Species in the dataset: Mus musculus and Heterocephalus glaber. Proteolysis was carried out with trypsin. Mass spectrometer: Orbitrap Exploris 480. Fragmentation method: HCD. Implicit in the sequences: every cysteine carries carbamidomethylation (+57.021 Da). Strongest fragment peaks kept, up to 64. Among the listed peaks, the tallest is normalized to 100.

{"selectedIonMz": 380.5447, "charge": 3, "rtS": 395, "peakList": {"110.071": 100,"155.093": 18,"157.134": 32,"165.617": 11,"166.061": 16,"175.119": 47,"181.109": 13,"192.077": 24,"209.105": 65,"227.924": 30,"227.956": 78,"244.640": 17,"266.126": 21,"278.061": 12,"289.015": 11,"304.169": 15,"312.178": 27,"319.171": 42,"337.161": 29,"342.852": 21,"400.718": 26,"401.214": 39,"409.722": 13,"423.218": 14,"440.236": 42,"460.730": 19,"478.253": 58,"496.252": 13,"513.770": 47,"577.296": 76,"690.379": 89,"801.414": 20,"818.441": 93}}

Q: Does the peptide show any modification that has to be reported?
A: No modifications to list.

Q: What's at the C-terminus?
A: Arginine, written R.

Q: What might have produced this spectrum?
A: {"IAHQLHQHR": "high"}

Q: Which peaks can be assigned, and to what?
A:
175.119	y1 +R
312.178	y2 +H
440.236	y3 +Q
577.296	y4 +H
690.379	y5 +L
818.441	y6 +Q
409.722	y6²⁺
478.253	y7²⁺ +H
319.171	y7³⁺
513.770	y8²⁺ +A
342.852	y8³⁺
801.414	y6-NH3
401.214	y6-NH3²⁺
157.134	a2
181.109	internal AH-CO
209.105	internal AH
266.126	internal HQ
337.161	internal AHQ
110.071	imm H